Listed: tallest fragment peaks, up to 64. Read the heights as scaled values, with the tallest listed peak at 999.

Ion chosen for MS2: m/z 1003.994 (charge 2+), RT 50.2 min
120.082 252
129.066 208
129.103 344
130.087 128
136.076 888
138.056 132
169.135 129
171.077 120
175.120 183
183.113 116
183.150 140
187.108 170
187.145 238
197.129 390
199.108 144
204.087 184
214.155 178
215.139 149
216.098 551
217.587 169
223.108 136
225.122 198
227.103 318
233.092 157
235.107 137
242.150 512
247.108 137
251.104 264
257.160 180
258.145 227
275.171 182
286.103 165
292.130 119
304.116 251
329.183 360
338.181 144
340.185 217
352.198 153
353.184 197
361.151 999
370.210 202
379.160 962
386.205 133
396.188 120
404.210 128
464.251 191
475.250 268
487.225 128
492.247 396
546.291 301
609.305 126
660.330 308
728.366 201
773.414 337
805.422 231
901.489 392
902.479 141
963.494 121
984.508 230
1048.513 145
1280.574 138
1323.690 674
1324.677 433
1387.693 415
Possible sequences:
- YSQLQPEIM[Oxidation]GALNAAEQK 0.99
Monoisotopic mass: 2005.9779 Da
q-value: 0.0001
Protein match: Hydrophobic surface binding protein A-domain-containing protein (ALT_0314, A0AAN6BRX2)
Protein positions: 95-112
Precursor neutral mass: 2005.973 Da
Order not shown by the fragments: Y1-S2, P6-I8, G10-A11, Q17-K18
What each peak is: y(2) +QK = 275.171, y(3) +E = 404.210, y(4) +A = 475.250, y(5) +A = 546.291, y(6) +N = 660.330, y(7) +L = 773.414, y(9) +GA = 901.489, y(10) +M[Oxidation] = 1048.513, y(13) +PEI = 1387.693, b(2) +YS = 251.104, b(3) +Q = 379.160, b(4) +L = 492.247, y(1)-H2O = 129.103, y(1)-NH3 = 130.087, y(2)-H2O = 257.160, y(2)-NH3 = 258.145, y(3)-H2O = 386.205, y(10)-CH4SO = 984.508, y(13)-CH4SO = 1323.690, b(2)-H2O = 233.092, b(3)-H2O = 361.151, a(2) = 223.108, a(4) = 464.251, int GA = 129.066, int PE-CO = 199.108, int QL-CO = 214.155, int SQ = 216.098, int PE = 227.103, int QL = 242.150, int SQL = 329.183, int PEI = 340.185, int QLQ = 370.210, int PEIM[Oxidation] = 487.225, Imm-Y = 136.076

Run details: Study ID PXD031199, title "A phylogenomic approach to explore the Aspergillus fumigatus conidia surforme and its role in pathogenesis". Experimental condition: material: conidial surface peptides (trypsin shaving); medium: potato dextrose agar. Proteins were proteolysed with trypsin. Instrument used: Q Exactive HF.